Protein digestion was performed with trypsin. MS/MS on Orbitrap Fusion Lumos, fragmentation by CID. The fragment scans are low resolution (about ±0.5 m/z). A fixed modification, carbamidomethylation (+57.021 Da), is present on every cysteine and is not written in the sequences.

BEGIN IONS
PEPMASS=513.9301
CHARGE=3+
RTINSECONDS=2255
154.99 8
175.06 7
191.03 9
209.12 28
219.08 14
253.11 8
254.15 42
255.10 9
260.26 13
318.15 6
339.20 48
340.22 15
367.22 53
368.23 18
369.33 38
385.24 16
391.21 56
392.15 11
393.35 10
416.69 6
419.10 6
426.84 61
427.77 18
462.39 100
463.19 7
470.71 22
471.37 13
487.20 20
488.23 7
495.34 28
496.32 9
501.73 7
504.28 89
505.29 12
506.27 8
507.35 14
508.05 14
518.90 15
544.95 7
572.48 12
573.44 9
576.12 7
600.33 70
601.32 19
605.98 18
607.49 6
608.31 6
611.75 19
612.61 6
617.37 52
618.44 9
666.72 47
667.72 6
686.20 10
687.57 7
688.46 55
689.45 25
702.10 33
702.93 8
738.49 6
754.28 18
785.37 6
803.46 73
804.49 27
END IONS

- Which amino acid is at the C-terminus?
  Arginine, i.e. R.

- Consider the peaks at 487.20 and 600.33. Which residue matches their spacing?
  For a gap of 113.13, the match is leucine or isoleucine (L/I), with residue mass 113.08.

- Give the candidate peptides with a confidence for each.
  HAFMIHDALLSER
Posterior probability: 99%

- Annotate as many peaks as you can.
  y1 175.06 | y3 391.21 | y4 504.28 | y5 617.37 | y6 688.46 | y7 803.46 | y8^2 470.71 | y11^2 666.72 | y12^2 702.10 | b2 209.12 | b4 487.20 | b5 600.33 | b6^2 369.33 | b7^2 426.84 | b8^2 462.39 | b9^2 518.90 | p-18^3 508.05 | y3 13C 392.15 | b4 13C 488.23 | y4 13C 505.29 | b5 13C 601.32 | y5 13C 618.44 | y6 13C 689.45 | y7 13C 804.49

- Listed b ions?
  b2, b4, b5, b6, b7, b8 and b9.

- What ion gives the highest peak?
  The peak at m/z 462.39 is b8^2: the first 8 residues (HAFMIHDA), charge 2+.

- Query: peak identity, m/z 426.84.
  It is b7^2 at m/z 426.84: the first 7 residues (HAFMIHD), charge 2+.

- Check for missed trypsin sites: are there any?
  It has none.